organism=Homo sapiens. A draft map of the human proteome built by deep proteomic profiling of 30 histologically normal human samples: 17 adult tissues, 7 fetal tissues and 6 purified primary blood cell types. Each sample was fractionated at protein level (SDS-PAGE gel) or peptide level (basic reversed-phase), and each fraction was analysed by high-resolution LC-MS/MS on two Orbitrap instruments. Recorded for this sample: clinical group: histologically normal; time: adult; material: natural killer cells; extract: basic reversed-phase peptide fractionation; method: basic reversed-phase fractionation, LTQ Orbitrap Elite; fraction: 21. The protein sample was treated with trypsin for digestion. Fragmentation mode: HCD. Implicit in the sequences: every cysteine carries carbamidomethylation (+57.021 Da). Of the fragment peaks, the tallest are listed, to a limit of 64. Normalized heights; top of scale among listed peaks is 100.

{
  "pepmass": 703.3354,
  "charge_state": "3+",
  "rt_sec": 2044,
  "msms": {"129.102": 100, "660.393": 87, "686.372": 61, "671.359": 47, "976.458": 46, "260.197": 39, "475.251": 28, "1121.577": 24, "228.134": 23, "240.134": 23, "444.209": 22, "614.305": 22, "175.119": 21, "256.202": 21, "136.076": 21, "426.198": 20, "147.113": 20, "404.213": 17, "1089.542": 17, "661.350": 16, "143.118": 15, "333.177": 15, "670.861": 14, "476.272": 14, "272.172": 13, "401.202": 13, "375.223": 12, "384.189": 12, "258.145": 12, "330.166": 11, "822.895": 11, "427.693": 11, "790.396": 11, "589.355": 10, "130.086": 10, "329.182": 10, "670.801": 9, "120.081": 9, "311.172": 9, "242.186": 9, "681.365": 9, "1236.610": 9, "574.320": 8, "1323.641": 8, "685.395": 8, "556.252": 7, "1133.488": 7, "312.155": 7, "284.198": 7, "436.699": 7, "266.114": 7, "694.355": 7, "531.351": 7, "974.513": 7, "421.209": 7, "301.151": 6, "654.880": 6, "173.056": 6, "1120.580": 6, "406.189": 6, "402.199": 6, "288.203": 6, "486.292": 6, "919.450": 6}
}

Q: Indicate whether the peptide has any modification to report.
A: Yes. What should be reported: carbamylation on the N-terminus.

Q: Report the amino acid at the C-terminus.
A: Lysine [K].

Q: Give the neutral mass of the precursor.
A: Mass (neutral) 2106.984 Da, computed as (m/z − 1.00728) × 3.

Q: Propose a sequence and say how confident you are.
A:
- [Carbamyl]-EKYPSHSFIGEESVAAGEK (0.99)

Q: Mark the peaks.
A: {"y1": 147.113, "y3": 333.177, "y4": 404.213, "y5": 475.251, "y6": 574.320, "y7": 661.350, "y8": 790.396, "y10": 976.458, "y11": 1089.542, "y12": 1236.610, "y13": 1323.641, "y16^2+": 822.895, "b1": 173.056, "b2": 301.151, "b7^2+": 436.699, "y1-18": 129.102, "y1-17": 130.086, "y2-18": 258.145, "b7-18^2+": 427.693, "SVAA internal": 329.182, "PSHSF internal": 556.252, "immonium F": 120.081, "immonium Y": 136.076}

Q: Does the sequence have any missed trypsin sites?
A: 1 found, after K2.

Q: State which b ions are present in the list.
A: b1, b2 and b7.

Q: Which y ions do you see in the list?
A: y1, y3, y4, y5, y6, y7, y8, y10, y11, y12, y13 and y16.

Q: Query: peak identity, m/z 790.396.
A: It is y8 at m/z 790.396: the last 8 residues (ESVAAGEK), charge 1+.